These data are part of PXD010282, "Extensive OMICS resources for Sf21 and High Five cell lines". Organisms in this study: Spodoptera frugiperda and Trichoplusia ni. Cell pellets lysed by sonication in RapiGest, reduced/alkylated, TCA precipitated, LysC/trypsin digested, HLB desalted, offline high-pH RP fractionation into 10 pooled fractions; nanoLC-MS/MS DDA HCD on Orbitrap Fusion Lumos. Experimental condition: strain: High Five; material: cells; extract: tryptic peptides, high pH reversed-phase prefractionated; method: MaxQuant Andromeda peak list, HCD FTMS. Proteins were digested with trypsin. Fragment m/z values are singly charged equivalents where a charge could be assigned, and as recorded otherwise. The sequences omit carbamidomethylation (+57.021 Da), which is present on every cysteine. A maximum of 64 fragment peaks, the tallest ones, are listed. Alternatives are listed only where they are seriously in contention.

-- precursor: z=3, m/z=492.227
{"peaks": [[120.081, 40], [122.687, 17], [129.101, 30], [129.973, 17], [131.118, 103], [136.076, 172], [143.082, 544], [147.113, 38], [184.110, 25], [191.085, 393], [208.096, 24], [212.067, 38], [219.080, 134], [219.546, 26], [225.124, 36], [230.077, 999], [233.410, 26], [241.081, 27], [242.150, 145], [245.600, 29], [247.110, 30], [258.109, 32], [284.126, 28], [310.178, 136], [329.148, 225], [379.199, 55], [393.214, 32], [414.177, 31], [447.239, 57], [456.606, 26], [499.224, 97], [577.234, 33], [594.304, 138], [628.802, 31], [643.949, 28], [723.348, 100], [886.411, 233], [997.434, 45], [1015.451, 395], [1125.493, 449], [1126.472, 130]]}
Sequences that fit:
- SMLQEYEFHYK (0.99)
Modified residues: none; Formula: C68H95N15O20S
Annotated peaks:
120.081 Imm-F
129.101 y1-H2O
136.076 Imm-Y
147.113 y1
191.085 a2
219.080 b2
242.150 int LQ
258.109 int QE
310.178 y2
414.177 int EFH
447.239 y3
499.224 y7-H2O(2+)
594.304 y4
628.802 y9(2+)
723.348 y5
886.411 y6
1015.451 y7
1125.493 y8-H2O